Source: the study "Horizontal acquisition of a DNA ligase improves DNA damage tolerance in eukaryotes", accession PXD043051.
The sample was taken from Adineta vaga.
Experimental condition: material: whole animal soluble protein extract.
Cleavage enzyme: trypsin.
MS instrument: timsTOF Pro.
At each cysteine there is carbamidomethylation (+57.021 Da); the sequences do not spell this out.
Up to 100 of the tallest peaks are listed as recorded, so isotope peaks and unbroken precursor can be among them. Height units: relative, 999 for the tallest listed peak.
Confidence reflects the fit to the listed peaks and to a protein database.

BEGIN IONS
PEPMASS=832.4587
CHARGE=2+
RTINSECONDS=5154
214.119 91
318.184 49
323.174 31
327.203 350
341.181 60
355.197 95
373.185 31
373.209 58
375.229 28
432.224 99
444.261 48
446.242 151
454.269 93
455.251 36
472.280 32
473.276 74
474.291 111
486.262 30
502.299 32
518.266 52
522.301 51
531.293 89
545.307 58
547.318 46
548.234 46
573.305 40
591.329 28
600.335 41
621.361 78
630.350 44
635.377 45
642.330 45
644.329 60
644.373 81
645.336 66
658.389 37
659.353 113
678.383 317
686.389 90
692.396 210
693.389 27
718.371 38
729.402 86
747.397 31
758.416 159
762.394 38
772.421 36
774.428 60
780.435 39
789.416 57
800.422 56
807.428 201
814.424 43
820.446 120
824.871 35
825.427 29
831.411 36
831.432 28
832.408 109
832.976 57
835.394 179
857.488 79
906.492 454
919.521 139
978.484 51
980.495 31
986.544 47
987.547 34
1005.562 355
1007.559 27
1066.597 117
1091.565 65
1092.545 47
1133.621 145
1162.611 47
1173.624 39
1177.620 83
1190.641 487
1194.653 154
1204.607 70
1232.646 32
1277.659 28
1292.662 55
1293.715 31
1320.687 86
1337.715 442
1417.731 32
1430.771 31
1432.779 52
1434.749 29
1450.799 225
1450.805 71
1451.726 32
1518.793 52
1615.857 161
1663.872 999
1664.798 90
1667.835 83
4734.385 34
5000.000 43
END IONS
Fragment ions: y4 (474.291), y5 +F (621.361), y6 +G (678.383), y7 +E (807.428), y8 +V (906.492), y9 +V (1005.562), y10 +Q (1133.621), y12 +FG (1337.715), y13 +I (1450.799), b2 +NV (214.119), b3 +I (327.203), b5 +FG (531.293), b6 +Q (659.353), b7 +V (758.416), b8 +V (857.488), y7-H2O (789.416), y11-NH3 (1173.624), y12-NH3 (1320.687), y13-H2O (1432.779), b6-NH3 (642.330), internal IFG (318.184), internal FGQV (432.224), internal IFGQ (446.242)
Top candidate: NVIFGQVVEGFDVIK
Conf.: 0.99
Not ruled out: n/a
Share of listed intensity explained: 39%
Cleavages seen: 9 of 14
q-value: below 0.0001
Order taken from the database: N1-V2, F4-G5, D12-K15
Likely co-fragmented peptide: KIMEAIFDLLGEER [z=2] - b5 (573.305), b6 (686.389), y8 (978.484), y10 (1162.611)